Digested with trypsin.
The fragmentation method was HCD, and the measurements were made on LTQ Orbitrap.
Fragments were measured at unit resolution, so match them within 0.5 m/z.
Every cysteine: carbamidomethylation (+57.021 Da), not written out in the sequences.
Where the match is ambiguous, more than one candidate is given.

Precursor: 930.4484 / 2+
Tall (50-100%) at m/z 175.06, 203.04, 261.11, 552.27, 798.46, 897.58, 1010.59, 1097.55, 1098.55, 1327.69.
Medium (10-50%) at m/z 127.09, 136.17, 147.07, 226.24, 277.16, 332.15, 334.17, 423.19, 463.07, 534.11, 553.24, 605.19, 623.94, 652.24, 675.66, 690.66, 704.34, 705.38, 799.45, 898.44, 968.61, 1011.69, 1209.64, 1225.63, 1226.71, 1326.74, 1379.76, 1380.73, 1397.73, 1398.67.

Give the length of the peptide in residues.
Length: 16 residues.

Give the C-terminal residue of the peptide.
Residue: lysine (K).

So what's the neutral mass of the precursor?
1858.882 Da, i.e. (m/z − 1.00728) × 2.

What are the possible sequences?
AMMEATQSLVFVEFEK
Estimated confidence: very strong

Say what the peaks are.
y1 at 147.07 | a2 at 175.06 | b2 at 203.04 | b3 at 334.17 | y3 at 423.19 | b4 at 463.07 | b5 at 534.11 | y4 at 552.27 | y12-H2O++ at 690.66 | y6 at 798.46 | y7 at 897.58 | y7 isotope at 898.44 | y8 at 1010.59 | y8 isotope at 1011.69 | y9 at 1097.55 | b11 at 1209.64 | y10 at 1225.63 | y11 at 1326.74 | y12-H2O at 1379.76 | y12 at 1397.73 | y12 isotope at 1398.67

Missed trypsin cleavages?
No missed sites.

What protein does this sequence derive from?
Vitellogenin 2 (vtg2, Q1MTC4), residues 254 to 269.